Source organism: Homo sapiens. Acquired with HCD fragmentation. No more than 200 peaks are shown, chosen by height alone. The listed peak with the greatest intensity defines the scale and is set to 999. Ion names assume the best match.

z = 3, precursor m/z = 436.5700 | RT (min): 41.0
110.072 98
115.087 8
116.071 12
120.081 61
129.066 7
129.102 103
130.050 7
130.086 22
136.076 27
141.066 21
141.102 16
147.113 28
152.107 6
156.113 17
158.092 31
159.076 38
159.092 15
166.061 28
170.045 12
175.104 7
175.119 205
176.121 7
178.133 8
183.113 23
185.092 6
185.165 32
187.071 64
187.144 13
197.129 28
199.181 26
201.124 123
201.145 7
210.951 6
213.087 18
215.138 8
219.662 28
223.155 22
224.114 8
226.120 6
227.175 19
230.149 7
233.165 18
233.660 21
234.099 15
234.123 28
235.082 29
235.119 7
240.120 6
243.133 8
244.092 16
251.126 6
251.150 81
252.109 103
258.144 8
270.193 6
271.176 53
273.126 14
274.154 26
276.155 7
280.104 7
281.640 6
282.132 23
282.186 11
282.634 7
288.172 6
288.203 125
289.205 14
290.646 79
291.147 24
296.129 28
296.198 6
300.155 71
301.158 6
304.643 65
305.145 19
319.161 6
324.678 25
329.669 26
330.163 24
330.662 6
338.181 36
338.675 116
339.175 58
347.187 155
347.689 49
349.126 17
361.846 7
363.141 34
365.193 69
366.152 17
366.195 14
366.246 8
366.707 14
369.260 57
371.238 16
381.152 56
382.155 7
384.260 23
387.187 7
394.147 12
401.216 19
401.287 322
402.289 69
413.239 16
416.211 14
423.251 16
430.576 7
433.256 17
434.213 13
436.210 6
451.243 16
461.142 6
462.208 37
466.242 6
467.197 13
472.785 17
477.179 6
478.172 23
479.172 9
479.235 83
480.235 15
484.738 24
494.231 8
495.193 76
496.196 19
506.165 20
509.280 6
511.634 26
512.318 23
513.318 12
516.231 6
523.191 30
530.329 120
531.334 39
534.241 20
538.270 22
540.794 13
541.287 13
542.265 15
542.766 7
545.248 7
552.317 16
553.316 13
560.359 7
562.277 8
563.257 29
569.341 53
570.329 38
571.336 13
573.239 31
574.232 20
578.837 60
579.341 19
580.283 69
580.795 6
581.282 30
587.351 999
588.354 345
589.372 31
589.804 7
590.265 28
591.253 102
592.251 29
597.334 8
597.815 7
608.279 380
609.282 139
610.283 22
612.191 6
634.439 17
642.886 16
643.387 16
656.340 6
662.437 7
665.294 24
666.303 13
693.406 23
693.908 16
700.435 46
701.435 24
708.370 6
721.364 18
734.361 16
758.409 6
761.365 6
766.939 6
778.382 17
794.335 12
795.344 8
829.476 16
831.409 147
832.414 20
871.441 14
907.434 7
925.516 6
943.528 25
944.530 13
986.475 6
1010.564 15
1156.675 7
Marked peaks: y5 587.351, b5 608.279, y5 isotope 588.354, y3 401.287, y1 175.119, b5 isotope 609.282, y2 288.203, y4 530.329, internal NH 252.109, b5-NH3 591.253, immonium H 110.072, b4 479.235, internal NHNE 495.193, internal EIG 300.155, b3 365.193, y3 isotope 402.289, a5 580.283, b5 2+ 304.643, internal GE 187.071, internal HNE 381.152, y2-NH3 271.176, y5-H2O 569.341, y6 700.435, y4 isotope 531.334, internal GE-CO 159.076, y5-NH3 570.329, b4-NH3 462.208, internal HNE-H2O 363.141, y1-NH3 158.092, a5 isotope 581.282, b5-NH3 isotope 592.251, b5-NH3 2+ 296.129, b5-H2O 590.265, internal LI-CO 199.181, y8 943.528, y6 isotope 701.435, y3-NH3 384.260, y4-H2O 512.318, b5 2nd isotope 610.283, b5 2+ isotope 305.145, internal LI 227.175, internal NHNE isotope 496.196, b6 721.364, b7 778.382, internal NHN 366.152, internal NE 244.092, a4 451.243, internal IGEL 413.239, y7 829.476, b4 isotope 480.235, y2 isotope 289.205, b3 isotope 366.195, y5-NH3 isotope 571.336, y9 2+ 540.794, y8 isotope 944.530, y4-H2O isotope 513.318, internal NH-CO 224.114, internal EI 243.133, internal EI-CO 215.138, internal HNE isotope 382.155, y1 isotope 176.121, y3 2+ 201.145, b8 907.434, y10 2+ 597.815, internal EIG isotope 301.158, y8-H2O 925.516, b4 2+ 240.120, y2-H2O 270.193, b7-NH3 761.365
Proposed sequence: LNHNEIGELIR
Match probability: 90%
Modified residues: none
Monoisotopic mass: 1306.6993 Da
Intensity explained: 62%
Protein: U5 small nuclear ribonucleoprotein 200 kDa helicase (SNRNP200, O75643)
Protein positions: 1156-1166
Protein's organism: Homo sapiens
Neutral mass: 1306.688 Da
Order not shown by the fragments: none